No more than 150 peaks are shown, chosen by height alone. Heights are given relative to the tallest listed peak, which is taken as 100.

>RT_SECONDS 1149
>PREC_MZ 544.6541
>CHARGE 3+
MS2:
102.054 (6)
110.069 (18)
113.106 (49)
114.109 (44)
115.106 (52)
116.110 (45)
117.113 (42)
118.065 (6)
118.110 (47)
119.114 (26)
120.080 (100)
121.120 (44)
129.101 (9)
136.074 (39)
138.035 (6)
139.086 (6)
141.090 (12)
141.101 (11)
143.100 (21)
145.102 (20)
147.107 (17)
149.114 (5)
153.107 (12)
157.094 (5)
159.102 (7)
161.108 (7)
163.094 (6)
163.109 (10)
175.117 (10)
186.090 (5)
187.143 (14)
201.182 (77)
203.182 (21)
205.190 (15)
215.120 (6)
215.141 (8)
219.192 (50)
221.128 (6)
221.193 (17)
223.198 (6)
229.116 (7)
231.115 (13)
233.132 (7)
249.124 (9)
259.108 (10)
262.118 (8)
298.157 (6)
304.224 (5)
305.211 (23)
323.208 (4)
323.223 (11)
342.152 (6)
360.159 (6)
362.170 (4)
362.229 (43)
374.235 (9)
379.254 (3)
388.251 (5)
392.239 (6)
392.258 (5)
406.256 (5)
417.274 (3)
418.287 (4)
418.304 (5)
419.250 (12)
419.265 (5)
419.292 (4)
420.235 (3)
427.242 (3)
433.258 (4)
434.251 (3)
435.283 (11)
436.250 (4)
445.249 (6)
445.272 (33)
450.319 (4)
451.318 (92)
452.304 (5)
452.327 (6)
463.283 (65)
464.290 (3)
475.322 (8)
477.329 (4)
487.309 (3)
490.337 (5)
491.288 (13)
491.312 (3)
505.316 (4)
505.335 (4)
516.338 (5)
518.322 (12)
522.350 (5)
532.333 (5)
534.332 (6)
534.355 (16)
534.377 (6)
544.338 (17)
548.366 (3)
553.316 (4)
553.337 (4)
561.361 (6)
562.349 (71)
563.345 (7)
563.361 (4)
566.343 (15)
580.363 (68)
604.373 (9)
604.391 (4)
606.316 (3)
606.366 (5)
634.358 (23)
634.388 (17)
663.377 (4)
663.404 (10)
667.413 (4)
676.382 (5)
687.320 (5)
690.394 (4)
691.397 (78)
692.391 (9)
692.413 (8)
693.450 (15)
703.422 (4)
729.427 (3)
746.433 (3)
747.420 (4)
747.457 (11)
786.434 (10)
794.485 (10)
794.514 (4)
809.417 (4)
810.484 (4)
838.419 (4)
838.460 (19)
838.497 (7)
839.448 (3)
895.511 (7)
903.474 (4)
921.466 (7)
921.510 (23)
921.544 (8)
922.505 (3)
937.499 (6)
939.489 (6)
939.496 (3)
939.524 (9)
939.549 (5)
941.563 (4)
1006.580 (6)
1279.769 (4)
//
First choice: [iTRAQ8plex]-GTVEFTIEK[iTRAQ8plex] (confident)
Matched intensity: 46%
Bonds covered: 8 of 8
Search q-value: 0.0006
Assigned peaks: 451.32 is y1, 580.36 is y2, 693.45 is y3, 794.49 is y4, 941.56 is y5, 362.23 is b1, 463.28 is b2, 562.35 is b3, 691.40 is b4, 838.46 is b5, 939.52 is b6, 563.35 is y2-NH3, 445.27 is b2-H2O, 921.51 is b6-H2O, 435.28 is a2, 534.36 is a3, 102.05 is imm E, 305.21 is cleaved tag, 113.11 is reporter ion, 114.11 is reporter ion, 115.11 is reporter ion, 116.11 is reporter ion, 117.11 is reporter ion, 118.11 is reporter ion, 119.11 is reporter ion, 121.12 is reporter ion, 464.29 is b2 iso1, 922.51 is b6-H2O iso1

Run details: The sample was sourced from Arachis hypogaea. Conditions of this sample: run type: fraction series; material: shell; extract: high-pH reversed-phase peptide fraction; itraq channels: mixed treatment conditions. The digest was prepared with trypsin. The measurements were made on TripleTOF 5600.